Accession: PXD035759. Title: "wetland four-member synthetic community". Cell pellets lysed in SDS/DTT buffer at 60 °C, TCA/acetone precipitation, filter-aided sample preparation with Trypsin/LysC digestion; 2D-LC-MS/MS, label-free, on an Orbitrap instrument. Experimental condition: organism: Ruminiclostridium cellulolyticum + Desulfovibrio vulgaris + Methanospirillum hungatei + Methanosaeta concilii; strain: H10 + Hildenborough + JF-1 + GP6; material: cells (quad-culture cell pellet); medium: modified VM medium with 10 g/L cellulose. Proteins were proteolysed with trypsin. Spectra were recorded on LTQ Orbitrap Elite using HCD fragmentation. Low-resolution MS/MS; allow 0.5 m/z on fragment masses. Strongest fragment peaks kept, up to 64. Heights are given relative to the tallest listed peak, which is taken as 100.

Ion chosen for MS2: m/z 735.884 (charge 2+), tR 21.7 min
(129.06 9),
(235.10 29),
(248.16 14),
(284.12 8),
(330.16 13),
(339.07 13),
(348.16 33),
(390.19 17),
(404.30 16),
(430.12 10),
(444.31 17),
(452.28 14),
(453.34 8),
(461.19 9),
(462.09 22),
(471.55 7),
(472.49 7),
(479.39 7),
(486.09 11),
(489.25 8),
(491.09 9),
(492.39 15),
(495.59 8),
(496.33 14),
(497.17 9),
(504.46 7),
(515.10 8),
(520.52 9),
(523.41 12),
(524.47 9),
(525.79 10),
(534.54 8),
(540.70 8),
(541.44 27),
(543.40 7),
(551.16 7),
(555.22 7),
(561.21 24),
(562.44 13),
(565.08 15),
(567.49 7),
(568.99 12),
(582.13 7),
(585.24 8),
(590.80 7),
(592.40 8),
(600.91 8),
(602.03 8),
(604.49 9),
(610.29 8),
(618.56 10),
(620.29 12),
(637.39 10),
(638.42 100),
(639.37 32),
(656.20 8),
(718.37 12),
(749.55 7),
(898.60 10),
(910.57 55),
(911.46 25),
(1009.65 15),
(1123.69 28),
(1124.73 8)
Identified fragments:
248.16,y2 +TK
444.31,y4 +PV
541.44,y5 +P
638.42,y6 +P
910.57,y9 +GSQ
1009.65,y10 +V
1123.69,y11 +N
235.10,b2 +M(ox)S
348.16,b3 +I
462.09,b4 +N
561.21,b5 +V
129.06,y1-H2O
749.55,y7-NH3
330.16,b3-H2O
543.40,b5-H2O
639.37,y6 isotope
911.46,y9 isotope
1124.73,y11 isotope
What it could be:
1. M(ox)SINVGSQPPPVTK, very high, 99%
Share of listed intensity explained: 51%
Cleavages seen: 8 of 13
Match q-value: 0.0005
Protein match: Endo-1,4-beta-xylanase (Ccel_0750, B8I7X1)
Location: 223-236
Specificity: one end was not made by the enzyme
Order taken from the database: M1-S2, G6-Q8, P11-V12, T13-K14